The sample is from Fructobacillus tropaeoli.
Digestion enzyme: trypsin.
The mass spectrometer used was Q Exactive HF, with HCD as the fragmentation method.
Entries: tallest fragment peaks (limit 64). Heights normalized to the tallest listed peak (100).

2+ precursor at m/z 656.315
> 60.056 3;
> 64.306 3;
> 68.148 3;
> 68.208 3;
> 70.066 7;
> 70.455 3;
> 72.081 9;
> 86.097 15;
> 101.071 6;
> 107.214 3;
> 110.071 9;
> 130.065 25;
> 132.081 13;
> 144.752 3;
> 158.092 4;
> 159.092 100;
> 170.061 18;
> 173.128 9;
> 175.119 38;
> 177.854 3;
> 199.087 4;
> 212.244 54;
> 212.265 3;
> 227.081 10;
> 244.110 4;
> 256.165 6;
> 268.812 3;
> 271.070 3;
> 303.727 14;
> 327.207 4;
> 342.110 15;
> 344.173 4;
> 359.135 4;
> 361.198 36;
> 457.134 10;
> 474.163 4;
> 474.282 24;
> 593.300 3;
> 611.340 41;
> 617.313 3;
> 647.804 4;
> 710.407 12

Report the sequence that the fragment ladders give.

Precursor m/z 656.315, charge 2+, neutral mass 1310.615 Da.

The y ladder begins at 19.018 (water plus a proton) and is read from the C-terminus:
y1 175.119: +156.101 = R
y2 361.198: +186.079 = W
y3 474.282: +113.084 = L/I
y4 611.340: +137.058 = H
y5 710.407: +99.067 = V
Remainder from the last y ion to MH+: 601.22 = an unread stretch

b series, read from the N-terminus, beginning at a proton (1.007):
b2 244.110: +243.103 = a gap that fits D + K, or D + Q, or E + N, or G + W (order open)
b3 359.135: +115.025 = D
b4 474.163: +115.028 = D

Between the cleavages of b 474.163 and y 710.407, by the precursor mass: 128.06 = Q

The steps fix [243.103 Da]DDQVHLWR, where a mass stands for residues that they leave open. Leu and Ile weigh the same, so both are written L.

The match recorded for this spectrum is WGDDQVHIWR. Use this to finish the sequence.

- WG: calculated 243.101, observed 243.103
The peptide's calculated mass is 1310.616 Da.

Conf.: confident, 99%
Annotation:
  175.119 y1
  361.198 y2
  474.282 y3
  611.340 y4
  710.407 y5
  244.110 b2
  359.135 b3
  474.163 b4
  158.092 y1-NH3
  344.173 y2-NH3
  647.804 p-NH3^2+
  72.081 imm(V)
  86.097 imm(L/I)
  101.071 imm(Q)
  110.071 imm(H)
  159.092 imm(W)